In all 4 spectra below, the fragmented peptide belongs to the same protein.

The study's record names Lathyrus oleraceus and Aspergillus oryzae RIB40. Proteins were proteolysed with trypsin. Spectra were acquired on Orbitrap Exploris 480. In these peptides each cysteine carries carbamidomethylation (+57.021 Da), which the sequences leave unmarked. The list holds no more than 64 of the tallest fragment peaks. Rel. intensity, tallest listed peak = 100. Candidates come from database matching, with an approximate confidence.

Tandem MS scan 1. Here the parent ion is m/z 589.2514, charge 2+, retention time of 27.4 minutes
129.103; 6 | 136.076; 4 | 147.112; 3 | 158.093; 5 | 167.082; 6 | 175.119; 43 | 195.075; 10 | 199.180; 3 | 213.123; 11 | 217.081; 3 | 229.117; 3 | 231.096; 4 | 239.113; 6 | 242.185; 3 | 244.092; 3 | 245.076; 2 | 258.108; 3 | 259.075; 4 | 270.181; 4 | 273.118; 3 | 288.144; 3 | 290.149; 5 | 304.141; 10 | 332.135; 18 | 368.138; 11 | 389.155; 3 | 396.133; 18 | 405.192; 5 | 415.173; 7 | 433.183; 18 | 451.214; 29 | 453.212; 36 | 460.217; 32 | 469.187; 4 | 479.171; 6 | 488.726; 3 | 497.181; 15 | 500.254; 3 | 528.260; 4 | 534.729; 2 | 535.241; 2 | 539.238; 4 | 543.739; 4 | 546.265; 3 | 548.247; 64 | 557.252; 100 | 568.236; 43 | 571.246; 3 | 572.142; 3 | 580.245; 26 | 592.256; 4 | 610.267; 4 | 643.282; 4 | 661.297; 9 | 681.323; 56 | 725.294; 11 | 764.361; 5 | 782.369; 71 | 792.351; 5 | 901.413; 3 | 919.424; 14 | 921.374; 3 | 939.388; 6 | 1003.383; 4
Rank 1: [Gln->pyro-Glu]-QM[Oxidation]HTLDYDR (99%)
Assigned peaks:
m/z 175.12: y1
m/z 290.15: y2
m/z 453.21: y3
m/z 568.24: y4
m/z 681.32: y5
m/z 782.37: y6
m/z 919.42: y7
m/z 460.22: y7++
m/z 259.08: b2
m/z 396.13: b3
m/z 497.18: b4
m/z 610.27: b5
m/z 725.29: b6
m/z 1003.38: b8
m/z 158.09: y1-NH3
m/z 273.12: y2-NH3
m/z 764.36: y6-H2O
m/z 901.41: y7-H2O
m/z 451.21: y7-H2O++
m/z 195.08: b2-CH4SO
m/z 332.14: b3-CH4SO
m/z 433.18: b4-CH4SO
m/z 479.17: b4-H2O
m/z 546.27: b5-CH4SO
m/z 592.26: b5-H2O
m/z 661.30: b6-CH4SO
m/z 939.39: b8-CH4SO
m/z 368.14: a3
m/z 469.19: a4
m/z 557.25: prec-CH4SO++
m/z 580.25: prec-H2O++
m/z 229.12: int. LD
m/z 239.11: int. HT
m/z 136.08: imm. Y

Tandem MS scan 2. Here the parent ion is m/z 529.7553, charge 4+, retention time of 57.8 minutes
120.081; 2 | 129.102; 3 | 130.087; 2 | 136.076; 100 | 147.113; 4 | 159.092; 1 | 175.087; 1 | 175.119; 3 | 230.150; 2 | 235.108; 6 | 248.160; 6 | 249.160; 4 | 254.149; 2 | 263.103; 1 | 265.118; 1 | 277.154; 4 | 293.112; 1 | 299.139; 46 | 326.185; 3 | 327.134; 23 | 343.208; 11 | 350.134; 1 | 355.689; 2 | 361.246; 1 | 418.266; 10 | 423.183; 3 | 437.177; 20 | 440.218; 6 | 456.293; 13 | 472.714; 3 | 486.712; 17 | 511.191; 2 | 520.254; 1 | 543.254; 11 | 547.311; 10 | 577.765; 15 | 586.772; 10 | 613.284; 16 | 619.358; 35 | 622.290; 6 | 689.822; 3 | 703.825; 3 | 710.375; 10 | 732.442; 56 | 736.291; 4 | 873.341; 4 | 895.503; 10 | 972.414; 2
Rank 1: DRGEYDHVISAYYEGLTK (99%)
Assigned peaks:
m/z 147.11: y1
m/z 248.16: y2
m/z 361.25: y3
m/z 418.27: y4
m/z 547.31: y5
m/z 710.38: y6
m/z 355.69: y6++
m/z 736.29: b6
m/z 873.34: b7
m/z 437.18: b7++
m/z 972.41: b8
m/z 486.71: b8++
m/z 543.25: b9++
m/z 586.77: b10++
m/z 622.29: b11++
m/z 703.83: b12++
m/z 129.10: y1-H2O
m/z 130.09: y1-NH3
m/z 230.15: y2-H2O
m/z 577.77: b10-H2O++
m/z 613.28: b11-H2O++
m/z 235.11: int. AY
m/z 265.12: int. EY-CO
m/z 293.11: int. EY
m/z 350.13: int. GEY
m/z 136.08: imm. Y
Another precursor seems to contribute: YYLYLPAR/2 at m/z 529.79, with y1 175.12, b2 327.13, y3 343.21, b3 440.22, y4 456.29, y5 619.36, y6 732.44, y7 895.50

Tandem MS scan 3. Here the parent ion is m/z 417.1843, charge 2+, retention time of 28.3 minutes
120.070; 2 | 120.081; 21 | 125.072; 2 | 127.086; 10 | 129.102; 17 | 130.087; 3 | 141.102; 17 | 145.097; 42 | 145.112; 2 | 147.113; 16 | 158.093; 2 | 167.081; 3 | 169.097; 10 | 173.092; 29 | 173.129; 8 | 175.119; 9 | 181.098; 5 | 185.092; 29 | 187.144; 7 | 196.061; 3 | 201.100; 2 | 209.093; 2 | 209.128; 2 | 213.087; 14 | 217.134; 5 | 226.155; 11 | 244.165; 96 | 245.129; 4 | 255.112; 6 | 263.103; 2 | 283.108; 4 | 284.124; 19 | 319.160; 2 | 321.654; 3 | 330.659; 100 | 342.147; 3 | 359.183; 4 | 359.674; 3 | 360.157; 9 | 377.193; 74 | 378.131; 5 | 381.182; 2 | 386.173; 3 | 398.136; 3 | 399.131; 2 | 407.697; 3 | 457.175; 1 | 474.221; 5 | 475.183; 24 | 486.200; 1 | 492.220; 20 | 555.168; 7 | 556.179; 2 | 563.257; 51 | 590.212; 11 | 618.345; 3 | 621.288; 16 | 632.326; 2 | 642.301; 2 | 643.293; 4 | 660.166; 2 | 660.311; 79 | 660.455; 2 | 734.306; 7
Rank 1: DPFDDPK (90%)
Assigned peaks:
m/z 147.11: y1
m/z 244.17: y2
m/z 474.22: y4
m/z 621.29: y5
m/z 359.67: y6++
m/z 213.09: b2
m/z 360.16: b3
m/z 475.18: b4
m/z 590.21: b5
m/z 129.10: y1-H2O
m/z 130.09: y1-NH3
m/z 226.16: y2-H2O
m/z 342.15: b3-H2O
m/z 457.18: b4-H2O
m/z 185.09: a2
m/z 378.13: int. FDD
m/z 120.08: imm. F

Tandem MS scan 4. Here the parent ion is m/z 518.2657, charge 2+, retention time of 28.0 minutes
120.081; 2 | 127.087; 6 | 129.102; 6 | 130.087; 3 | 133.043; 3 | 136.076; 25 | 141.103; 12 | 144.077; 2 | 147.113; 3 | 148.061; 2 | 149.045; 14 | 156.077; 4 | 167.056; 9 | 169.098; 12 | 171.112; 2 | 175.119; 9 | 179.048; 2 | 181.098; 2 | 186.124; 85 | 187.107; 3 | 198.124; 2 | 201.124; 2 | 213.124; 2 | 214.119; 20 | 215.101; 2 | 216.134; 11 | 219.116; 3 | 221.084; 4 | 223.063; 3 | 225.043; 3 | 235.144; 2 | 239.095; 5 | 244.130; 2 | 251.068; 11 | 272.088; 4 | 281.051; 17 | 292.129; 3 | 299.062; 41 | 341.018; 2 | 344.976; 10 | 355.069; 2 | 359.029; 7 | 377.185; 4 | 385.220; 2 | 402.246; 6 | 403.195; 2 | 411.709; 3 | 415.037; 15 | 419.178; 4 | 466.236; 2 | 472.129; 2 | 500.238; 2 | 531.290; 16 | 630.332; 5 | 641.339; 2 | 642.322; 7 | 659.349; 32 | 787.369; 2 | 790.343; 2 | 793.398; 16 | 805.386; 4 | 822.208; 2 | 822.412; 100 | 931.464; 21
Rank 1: NVYQENLR (99%)
Assigned peaks:
m/z 175.12: y1
m/z 402.25: y3
m/z 531.29: y4
m/z 659.35: y5
m/z 822.41: y6
m/z 411.71: y6++
m/z 214.12: b2
m/z 377.19: b3
m/z 385.22: y3-NH3
m/z 641.34: y5-H2O
m/z 642.32: y5-NH3
m/z 805.39: y6-NH3
m/z 403.20: y6-NH3++
m/z 186.12: a2
m/z 292.13: int. YQ
m/z 136.08: imm. Y

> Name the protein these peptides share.
alkaline phosphatase (AO090012000725, Q2UC62, Aspergillus oryzae).

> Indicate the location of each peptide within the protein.
DPFDDPK (248-254), DRGEYDHVISAYYEGLTK (293-310), NVYQENLR (383-390), QMHTLDYDR (441-449).

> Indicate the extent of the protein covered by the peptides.
6% of the protein: 42 of 652 residues.